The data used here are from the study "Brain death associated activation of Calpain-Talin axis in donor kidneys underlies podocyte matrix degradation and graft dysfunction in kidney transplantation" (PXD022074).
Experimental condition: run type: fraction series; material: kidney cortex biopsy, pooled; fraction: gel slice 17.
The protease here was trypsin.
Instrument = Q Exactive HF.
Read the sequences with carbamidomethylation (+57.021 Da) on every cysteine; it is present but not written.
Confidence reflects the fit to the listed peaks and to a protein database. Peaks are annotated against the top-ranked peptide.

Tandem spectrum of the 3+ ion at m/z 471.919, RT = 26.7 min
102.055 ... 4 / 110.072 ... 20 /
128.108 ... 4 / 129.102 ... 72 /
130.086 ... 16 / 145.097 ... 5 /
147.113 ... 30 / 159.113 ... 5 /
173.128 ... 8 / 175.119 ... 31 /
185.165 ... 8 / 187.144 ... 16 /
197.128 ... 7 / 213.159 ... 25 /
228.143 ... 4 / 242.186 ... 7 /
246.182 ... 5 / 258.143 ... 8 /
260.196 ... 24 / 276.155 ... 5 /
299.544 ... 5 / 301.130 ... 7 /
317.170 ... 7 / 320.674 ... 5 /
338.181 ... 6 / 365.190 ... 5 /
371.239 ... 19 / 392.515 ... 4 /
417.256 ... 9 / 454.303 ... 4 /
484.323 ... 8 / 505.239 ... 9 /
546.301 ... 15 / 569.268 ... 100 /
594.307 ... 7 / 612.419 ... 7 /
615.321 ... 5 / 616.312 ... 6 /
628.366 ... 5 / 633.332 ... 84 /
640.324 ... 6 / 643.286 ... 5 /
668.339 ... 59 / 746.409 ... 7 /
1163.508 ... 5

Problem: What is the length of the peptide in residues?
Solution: Number of residues: 13.

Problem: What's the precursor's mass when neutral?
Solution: 1412.735 Da, calculated as (m/z − 1.00728) × 3.

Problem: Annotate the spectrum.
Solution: [(147.11, "y1"), (417.26, "y4"), (546.30, "y5"), (633.33, "y6"), (317.17, "y6^2"), (746.41, "y7"), (228.14, "b2"), (569.27, "b5"), (668.34, "b6"), (129.10, "y1-H2O"), (130.09, "y1-NH3"), (615.32, "y6-H2O"), (616.31, "y6-NH3"), (185.17, "internal VI-CO"), (213.16, "internal VI"), (102.06, "imm E")]

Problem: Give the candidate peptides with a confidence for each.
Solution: ARPEDVISEGRGK (prob. 0.99)

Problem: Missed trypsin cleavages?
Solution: Missed cleavages: 1; C-terminal to R11.

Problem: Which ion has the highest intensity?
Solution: That peak, m/z 569.268, is b5: the first 5 residues (ARPED), charge 1+.